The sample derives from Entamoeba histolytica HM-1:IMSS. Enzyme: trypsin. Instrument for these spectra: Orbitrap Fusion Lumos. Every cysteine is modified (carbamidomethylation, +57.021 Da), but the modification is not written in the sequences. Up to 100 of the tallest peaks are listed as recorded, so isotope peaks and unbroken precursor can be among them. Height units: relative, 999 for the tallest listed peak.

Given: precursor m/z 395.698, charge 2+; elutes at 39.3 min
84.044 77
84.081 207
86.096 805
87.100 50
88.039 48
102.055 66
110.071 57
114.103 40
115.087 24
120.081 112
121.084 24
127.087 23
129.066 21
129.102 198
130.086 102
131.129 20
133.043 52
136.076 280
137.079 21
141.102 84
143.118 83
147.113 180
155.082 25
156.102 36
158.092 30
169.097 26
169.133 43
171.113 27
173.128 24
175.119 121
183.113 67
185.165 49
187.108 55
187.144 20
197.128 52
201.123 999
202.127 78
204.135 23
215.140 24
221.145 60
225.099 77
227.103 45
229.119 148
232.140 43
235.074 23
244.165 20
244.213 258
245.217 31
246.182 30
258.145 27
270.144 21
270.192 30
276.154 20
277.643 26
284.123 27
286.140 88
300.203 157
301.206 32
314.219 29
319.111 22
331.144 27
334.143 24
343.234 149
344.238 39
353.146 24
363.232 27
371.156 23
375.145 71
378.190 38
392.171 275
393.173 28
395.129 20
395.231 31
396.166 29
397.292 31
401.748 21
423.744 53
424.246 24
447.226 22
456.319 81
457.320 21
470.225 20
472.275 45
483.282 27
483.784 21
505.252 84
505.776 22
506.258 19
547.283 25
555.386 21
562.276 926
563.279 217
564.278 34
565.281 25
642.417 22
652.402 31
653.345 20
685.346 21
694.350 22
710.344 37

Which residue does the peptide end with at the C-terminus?
R = arginine.

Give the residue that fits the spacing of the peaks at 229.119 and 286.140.
Here the gap is 57.021, a match for glycine (G) with its residue mass of 57.021.

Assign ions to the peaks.
175.12 y1 +R; 232.14 y2 +G; 392.17 y3 +C; 505.25 y4 +I; 562.28 y5 +G; 229.12 b2 +DL; 286.14 b3 +G; 158.09 y1-NH3; 375.15 y3-NH3; 88.04 a1; 201.12 a2; 258.15 a3; 143.12 LG-CO internal; 171.11 LG internal; 331.14 GIC internal; 86.10 imm L/I; 133.04 imm C(cam); 87.10 imm L/I iso1; 202.13 a2 iso1; 393.17 y3 iso1; 506.26 y4 iso1; 563.28 y5 iso1; 564.28 y5 iso2; 565.28 y5 iso3

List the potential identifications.
DLGICGR - 95%

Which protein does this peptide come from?
aspartyl aminopeptidase (EHI_021340, C4M049), residues 118 to 124.

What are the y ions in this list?
y1, y2, y3, y4 and y5.